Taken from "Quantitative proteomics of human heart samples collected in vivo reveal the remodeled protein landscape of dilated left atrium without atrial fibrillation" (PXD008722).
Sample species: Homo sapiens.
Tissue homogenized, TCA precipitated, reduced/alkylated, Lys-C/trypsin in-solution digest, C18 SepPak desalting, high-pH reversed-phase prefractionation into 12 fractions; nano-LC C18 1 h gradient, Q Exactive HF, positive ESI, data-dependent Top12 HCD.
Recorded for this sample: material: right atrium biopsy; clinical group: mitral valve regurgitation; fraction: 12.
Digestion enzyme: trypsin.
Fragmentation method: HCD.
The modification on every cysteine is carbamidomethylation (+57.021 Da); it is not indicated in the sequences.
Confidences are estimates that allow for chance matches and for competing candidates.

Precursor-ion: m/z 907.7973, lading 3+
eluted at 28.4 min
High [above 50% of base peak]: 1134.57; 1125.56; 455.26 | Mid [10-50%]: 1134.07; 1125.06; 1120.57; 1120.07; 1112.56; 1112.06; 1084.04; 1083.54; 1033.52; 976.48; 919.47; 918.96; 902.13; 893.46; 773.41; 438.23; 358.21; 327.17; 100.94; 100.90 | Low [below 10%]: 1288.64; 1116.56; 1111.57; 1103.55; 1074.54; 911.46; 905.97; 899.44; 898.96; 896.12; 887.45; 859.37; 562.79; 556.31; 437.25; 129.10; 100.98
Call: SAGIARPEEGRPVVSGTGN[+0.9840]DITTPPNK, likely
Peak annotations: 358.21 (y3+), 455.26 (y4+), 905.97 (y18++), 911.46 (b9+), 562.79 (b11++), 918.96 (b19++), 976.48 (b20++), 1083.54 (b22++), 1134.07 (b23++), 129.10 (y1-H2O+), 437.25 (y4-H2O+), 438.23 (y4-NH3+), 773.41 (b16-H2O++), 1074.54 (b22-H2O++), 1125.06 (b23-H2O++), 1125.56 (b23-NH3++), 902.13 (prec-NH3+++), 919.47 (b19++ isotope), 1084.04 (b22++ isotope), 1134.57 (b23++ isotope)